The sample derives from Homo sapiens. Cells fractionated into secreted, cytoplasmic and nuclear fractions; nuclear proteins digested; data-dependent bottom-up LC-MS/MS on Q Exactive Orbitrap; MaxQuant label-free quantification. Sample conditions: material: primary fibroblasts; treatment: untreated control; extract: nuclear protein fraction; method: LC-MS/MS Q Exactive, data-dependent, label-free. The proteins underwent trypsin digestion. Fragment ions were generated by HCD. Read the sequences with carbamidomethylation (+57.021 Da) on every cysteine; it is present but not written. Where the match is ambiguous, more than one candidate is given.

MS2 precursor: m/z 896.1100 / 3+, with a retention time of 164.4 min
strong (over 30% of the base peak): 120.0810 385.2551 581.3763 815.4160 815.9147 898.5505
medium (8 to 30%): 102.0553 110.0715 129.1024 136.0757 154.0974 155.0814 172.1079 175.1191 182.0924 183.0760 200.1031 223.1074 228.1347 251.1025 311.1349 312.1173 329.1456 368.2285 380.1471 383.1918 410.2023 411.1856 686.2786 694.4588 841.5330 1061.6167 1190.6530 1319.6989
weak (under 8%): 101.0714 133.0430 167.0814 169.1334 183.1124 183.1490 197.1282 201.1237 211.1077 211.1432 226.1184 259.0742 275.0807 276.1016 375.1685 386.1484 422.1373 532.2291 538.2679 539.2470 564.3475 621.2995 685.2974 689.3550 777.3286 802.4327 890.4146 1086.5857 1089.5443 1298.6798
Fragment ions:
175.1191 → y1 +R
385.2551 → y3 +PL
581.3763 → y5 +PV
694.4588 → y6 +L
841.5330 → y7 +F
898.5505 → y8 +G
1061.6167 → y9 +Y
1190.6530 → y10 +E
1319.6989 → y11 +E
200.1031 → b2 +QA
329.1456 → b3 +E
368.2285 → y3-NH3
564.3475 → y5-NH3
182.0924 → b2-H2O
183.0760 → b2-NH3
311.1349 → b3-H2O
312.1173 → b3-NH3
410.2023 → b4-H2O
411.1856 → b4-NH3
539.2470 → b5-NH3
685.2974 → b6-H2O
686.2786 → b6-NH3
101.0714 → a1
172.1079 → a2
169.1334 → internal PV-CO
183.1490 → internal LP-CO
197.1282 → internal PV
211.1432 → internal LP
228.1347 → internal VQ
275.0807 → internal CN
276.1016 → internal QM[+15.9949]
375.1685 → internal VQM[+15.9949]
102.0553 → imm. E
120.0810 → imm. F
133.0430 → imm. C(cam)
136.0757 → imm. Y
Sequence: QAEVQM[+15.9949]YVCNKEEYGFLPVPLR, almost certain, 99%
PTMs: oxidation on M6 | Formula: C120H184N30O36S2 | Mass error: +5.6 ppm | Explained intensity: 67% | Backbone bonds with an ion: 11 of 21 | Protein: Procollagen galactosyltransferase 1 (COLGALT1, Q8NBJ5) | Residues: 275-296 | Organism: Homo sapiens | Observed mass: 2685.308 Da